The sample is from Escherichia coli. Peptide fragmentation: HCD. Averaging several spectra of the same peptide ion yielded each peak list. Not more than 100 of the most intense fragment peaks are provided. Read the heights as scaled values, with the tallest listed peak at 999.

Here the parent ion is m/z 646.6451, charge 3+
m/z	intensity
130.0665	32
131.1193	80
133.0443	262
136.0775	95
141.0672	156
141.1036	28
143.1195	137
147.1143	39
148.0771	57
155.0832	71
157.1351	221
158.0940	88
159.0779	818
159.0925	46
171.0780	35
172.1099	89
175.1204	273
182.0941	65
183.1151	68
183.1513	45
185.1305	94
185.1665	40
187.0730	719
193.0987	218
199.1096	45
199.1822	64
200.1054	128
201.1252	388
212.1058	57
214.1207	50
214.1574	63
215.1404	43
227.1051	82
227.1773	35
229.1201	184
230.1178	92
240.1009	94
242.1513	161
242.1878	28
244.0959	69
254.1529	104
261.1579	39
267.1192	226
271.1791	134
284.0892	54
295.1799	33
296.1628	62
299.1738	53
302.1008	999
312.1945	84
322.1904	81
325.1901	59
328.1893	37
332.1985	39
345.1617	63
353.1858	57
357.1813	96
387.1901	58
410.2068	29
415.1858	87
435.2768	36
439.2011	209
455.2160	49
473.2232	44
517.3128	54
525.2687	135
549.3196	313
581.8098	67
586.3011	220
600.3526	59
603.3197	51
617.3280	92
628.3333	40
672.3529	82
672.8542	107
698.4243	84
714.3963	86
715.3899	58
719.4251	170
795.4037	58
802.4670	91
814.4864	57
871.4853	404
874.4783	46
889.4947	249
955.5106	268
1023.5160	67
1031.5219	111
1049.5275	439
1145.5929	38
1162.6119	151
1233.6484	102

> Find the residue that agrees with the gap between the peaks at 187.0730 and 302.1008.
gap=115.0278; residue=aspartate (D); residue mass=115.0269

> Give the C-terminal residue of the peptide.
Arginine (R).

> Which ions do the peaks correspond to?
m/z 175.12: y1
m/z 322.19: y2
m/z 435.28: y3
m/z 549.32: y4
m/z 719.43: y6
m/z 187.07: b2
m/z 302.10: b3
m/z 415.19: b4
m/z 158.09: y1-NH3
m/z 284.09: b3-H2O
m/z 159.08: a2
m/z 387.19: a4
m/z 345.16: internal AIC[Carbamidomethyl]
m/z 357.18: internal DLQ
m/z 473.22: internal QAIC[Carbamidomethyl]
m/z 133.04: imm C(cam)

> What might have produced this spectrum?
DADLQAIC[Carbamidomethyl]S[GG]MGINLFR, 99%

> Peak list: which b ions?
b2, b3 and b4.

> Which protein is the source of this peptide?
Methionine--tRNA ligase (metG, P00959), residues 471 to 486.